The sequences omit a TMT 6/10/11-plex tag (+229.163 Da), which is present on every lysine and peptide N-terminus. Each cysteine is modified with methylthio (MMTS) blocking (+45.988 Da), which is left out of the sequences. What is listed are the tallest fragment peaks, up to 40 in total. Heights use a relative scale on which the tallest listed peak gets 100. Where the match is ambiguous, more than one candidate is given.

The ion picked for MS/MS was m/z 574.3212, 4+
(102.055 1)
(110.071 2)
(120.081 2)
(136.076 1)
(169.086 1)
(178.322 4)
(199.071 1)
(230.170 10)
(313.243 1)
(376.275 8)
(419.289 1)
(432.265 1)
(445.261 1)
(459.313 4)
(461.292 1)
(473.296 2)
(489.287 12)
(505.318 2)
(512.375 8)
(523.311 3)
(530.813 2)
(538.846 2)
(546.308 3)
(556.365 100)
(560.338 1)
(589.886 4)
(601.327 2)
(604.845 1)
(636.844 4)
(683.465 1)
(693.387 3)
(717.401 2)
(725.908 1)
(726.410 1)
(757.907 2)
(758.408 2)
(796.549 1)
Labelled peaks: 102.055 Imm-E | 230.170 whole tag | 376.275 y1 | 459.313 y2-CH4SO | 523.311 y2 | 601.327 b8²⁺ | 636.844 b9²⁺ | 693.387 b10²⁺ | 757.907 b11²⁺ | 758.408 b11²⁺ 13C
Top candidate: TIRPM[Oxidation]DIEAIEASVM[Oxidation]K
ID confidence: 90%
Molecular formula: C93[13C]8H174N22[15N]2O31S2
Calculated mass: 2293.2427 Da
Error: +5.6 ppm
Bond coverage: 6 of 15
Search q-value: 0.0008
Observed mass: 2293.256 Da
Residues whose order the peaks leave open: T1-E8, A12-V14

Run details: The biological material was derived from Mus musculus. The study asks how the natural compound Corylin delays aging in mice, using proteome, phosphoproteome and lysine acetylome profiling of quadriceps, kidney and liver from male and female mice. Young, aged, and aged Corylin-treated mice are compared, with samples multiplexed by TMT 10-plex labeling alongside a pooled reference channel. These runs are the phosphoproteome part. Sample conditions: strain: C57BL/6J; material: quadriceps muscle; extract: TiO2 phosphopeptide enrichment (acetyl-lysine flow-through); sex: male; mixed groups: young, aged, aged + Corylin, pooled reference. The peptides come from proteins digested with trypsin. Recorded on Orbitrap Fusion Lumos.